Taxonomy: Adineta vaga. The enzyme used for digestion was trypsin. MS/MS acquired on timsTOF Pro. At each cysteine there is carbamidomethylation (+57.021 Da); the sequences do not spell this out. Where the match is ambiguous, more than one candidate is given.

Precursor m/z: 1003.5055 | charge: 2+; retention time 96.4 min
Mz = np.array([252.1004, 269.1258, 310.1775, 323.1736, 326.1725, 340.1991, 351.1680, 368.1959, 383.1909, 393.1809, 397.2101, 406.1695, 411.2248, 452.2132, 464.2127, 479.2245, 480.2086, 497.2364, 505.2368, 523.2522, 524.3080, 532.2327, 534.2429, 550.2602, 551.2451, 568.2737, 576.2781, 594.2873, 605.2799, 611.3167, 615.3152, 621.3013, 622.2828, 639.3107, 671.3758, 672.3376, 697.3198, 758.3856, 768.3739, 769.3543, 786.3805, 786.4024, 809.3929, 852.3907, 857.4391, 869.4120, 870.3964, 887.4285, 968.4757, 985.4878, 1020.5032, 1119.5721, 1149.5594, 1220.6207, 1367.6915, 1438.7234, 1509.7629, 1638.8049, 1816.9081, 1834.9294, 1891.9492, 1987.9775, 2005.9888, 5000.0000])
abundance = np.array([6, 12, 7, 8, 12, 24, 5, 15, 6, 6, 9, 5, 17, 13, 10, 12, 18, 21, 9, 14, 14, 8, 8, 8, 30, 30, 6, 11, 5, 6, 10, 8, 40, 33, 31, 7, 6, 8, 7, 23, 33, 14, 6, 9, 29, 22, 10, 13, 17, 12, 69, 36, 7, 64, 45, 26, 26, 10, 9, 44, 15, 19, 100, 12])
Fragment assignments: y2 310.18, y3 411.22, y4 524.31, y5 671.38, y6 786.40, y7 857.44, y8 1020.50, y9 1119.57, y10 1220.62, y11 1367.69, y12 1438.72, y13 1509.76, y14 1638.80, y16 1834.93, y17 1891.95, b3 269.13, b4 368.20, b5 497.24, b6 568.27, b7 639.31, b8 786.38, b9 887.43, b11 1149.56, y16-H2O 1816.91, b3-NH3 252.10, b4-NH3 351.17, b5-H2O 479.22, b5-NH3 480.21, b6-H2O 550.26, b6-NH3 551.25, b7-H2O 621.30, b7-NH3 622.28, b8-H2O 768.37, b8-NH3 769.35, b9-H2O 869.41, b9-NH3 870.40, b10-H2O 968.48, a4 340.20, a7 611.32, a8 758.39, precursor 2005.99, internal PVE 326.17, internal GPVE 383.19, internal PVEA 397.21, internal PVEAAF 615.32
Peptide call: NGPVEAAFTVYADFLTYK - secure
Modified residues: none | Matched intensity: 85% | Cleavages seen: 16 of 17 | Neutral mass: 2004.996 Da | Stretches of unproven order: Y17-K18